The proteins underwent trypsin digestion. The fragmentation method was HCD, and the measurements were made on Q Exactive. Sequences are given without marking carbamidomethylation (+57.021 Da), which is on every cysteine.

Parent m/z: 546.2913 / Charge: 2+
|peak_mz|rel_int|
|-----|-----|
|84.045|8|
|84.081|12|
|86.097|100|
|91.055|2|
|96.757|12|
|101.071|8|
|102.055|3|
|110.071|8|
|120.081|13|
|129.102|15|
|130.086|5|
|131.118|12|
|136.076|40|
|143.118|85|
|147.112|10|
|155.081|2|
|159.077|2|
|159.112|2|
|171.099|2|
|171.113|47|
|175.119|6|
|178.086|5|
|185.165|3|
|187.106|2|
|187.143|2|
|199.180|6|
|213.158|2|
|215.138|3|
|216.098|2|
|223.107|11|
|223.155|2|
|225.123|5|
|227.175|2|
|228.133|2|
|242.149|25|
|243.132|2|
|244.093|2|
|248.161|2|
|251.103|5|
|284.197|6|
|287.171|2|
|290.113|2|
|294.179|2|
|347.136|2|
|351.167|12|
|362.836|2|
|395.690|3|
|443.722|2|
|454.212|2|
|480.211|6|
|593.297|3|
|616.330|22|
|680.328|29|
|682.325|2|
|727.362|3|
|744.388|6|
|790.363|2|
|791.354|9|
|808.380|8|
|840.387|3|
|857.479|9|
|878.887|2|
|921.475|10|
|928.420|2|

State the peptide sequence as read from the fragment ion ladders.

With a charge of 2+, the precursor at m/z 546.2913 amounts to 1090.568 Da as a neutral molecule.

Starting from water plus a proton (19.018), the y series reads from the C-terminus:
y1 147.112: +128.094 = K
y3 351.167: +204.055 = a gap, perhaps G + M(+15.99)
y4 480.211: +129.044 = E
y5 593.297: +113.086 = L/I
y6 680.328: +87.031 = S
y7 808.380: +128.052 = Q
y8 921.475: +113.095 = L/I
MH+ - last y ion: 170.10 = a gap, perhaps A + V, or G + L/I

b series (read from the N-terminus; start 1.007, a proton):
b2 171.113: +170.106 = a gap, perhaps A + V, or G + L/I
b3 284.197: +113.084 = L/I

From these steps alone: [170.106]LQSLE[204.055]K. I and L are not distinguished.

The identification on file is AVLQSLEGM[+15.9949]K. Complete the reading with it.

- AV: calculated 170.106, observed 170.106
- GM[+15.9949]: calculated 204.057, observed 204.055
Total: 1090.569 Da calculated, 1090.568 Da from the precursor.

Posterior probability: 99%
Assignments: 84.045 [E-H2O immonium] | 84.081 [K-NH3 immonium] | 86.097 [L/I immonium] | 101.071 [Q immonium] | 102.055 [E immonium] | 129.102 [y1-H2O] | 130.086 [y1-NH3] | 143.118 [a2] | 147.112 [y1] | 171.113 [b2] | 185.165 [internal-VL-CO] | 213.158 [internal-VL] | 215.138 [internal-LE-CO] | 216.098 [internal-QS] | 225.123 [internal-LE-H2O] | 242.149 [internal-LQ] | 243.132 [internal-LE] | 284.197 [b3] | 287.171 [y3-CH4SO] | 351.167 [y3] | 395.690 [y7-H2O²⁺] | 480.211 [y4] | 593.297 [y5] | 616.330 [y6-CH4SO] | 680.328 [y6] | 744.388 [y7-CH4SO] | 791.354 [y7-NH3] | 808.380 [y7] | 921.475 [y8]